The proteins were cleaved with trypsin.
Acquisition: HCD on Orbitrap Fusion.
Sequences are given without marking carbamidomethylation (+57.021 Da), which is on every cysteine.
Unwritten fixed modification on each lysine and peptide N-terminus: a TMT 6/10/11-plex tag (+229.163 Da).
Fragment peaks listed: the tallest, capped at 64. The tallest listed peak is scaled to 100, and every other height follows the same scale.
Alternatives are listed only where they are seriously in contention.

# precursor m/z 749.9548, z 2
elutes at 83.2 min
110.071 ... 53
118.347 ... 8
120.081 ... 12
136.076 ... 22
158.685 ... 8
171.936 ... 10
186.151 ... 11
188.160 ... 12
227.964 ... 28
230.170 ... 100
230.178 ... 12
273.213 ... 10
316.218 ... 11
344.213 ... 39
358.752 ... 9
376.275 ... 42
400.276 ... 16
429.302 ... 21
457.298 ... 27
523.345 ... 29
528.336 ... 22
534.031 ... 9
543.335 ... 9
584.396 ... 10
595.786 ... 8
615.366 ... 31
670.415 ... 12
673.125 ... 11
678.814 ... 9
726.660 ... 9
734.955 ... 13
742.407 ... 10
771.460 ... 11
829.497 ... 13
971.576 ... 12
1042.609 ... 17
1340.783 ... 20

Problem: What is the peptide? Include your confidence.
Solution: NIASLTFFK
Confidence: 99%

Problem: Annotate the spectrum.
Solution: y1 (376.275), y2 (523.345), y3 (670.415), y4 (771.460), y6 (971.576), y7 (1042.609), b1 (344.213), b2 (457.298), b3 (528.336), b4 (615.366), b6 (829.497), a1 (316.218), a2 (429.302), imm F (120.081), whole tag (230.170)

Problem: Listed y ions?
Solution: y1, y2, y3, y4, y6 and y7.

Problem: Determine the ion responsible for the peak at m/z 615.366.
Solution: The signal at m/z 615.366 corresponds to b4, namely the first 4 residues (NIAS), charge 1+.